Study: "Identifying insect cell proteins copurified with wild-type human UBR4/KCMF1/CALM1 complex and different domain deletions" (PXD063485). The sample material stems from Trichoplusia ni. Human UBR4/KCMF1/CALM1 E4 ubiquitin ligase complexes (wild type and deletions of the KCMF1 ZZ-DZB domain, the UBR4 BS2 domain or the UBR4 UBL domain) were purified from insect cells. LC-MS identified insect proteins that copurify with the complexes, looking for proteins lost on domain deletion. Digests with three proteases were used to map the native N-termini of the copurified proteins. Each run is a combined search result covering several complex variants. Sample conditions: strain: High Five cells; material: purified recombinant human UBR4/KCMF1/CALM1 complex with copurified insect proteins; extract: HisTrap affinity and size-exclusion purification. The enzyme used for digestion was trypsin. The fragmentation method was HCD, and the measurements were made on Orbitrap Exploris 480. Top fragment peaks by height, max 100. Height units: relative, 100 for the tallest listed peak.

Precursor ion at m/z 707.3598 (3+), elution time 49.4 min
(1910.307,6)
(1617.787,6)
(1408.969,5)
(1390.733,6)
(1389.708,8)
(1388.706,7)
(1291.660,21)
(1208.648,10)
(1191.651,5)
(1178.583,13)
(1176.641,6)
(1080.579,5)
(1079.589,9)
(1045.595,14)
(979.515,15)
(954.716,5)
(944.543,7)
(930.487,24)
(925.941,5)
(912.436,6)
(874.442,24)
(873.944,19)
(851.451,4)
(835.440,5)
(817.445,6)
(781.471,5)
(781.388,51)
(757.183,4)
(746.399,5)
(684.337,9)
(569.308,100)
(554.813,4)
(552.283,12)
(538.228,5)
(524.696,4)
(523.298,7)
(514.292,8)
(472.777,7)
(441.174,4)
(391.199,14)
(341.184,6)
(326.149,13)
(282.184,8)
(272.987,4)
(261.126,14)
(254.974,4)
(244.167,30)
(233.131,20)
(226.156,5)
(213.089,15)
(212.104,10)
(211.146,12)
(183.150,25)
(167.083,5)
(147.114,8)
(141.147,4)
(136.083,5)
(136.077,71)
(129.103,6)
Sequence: YPLAVRPFYTMPDPNNPK, 95%
Chemical formula: C99H146N24O26S
Theoretical neutral mass: 2119.0561 Da
Mass error: +0.7 ppm
Explained intensity: 72%
Stretches of unproven order: Y1-P2, A4-F8, Y9-T10, P14-N16
Identified fragments: y1 +K (147.11), y2 +P (244.17), y5 +PNN (569.31), y6 +D (684.34), y7 +P (781.39), y7(2+) (391.20), y8 +M (912.44), y15(2+) (873.94), y16(2+) +L (930.49), b2 +YP (261.13), b8 (944.54), b8(2+) (472.78), b10 +YT (1208.65), y1-H2O (129.10), y2-H2O (226.16), y3-NH3 (341.18), y5-NH3 (552.28), a2 (233.13), int. PL-CO (183.15), int. PL (211.15), int. PN (212.10), int. PD (213.09), int. PLA (282.18), int. PNN (326.15), int. DPNN (441.17), int. PDPNN (538.23), imm(Y) (136.08), y15(2+)+i (874.44)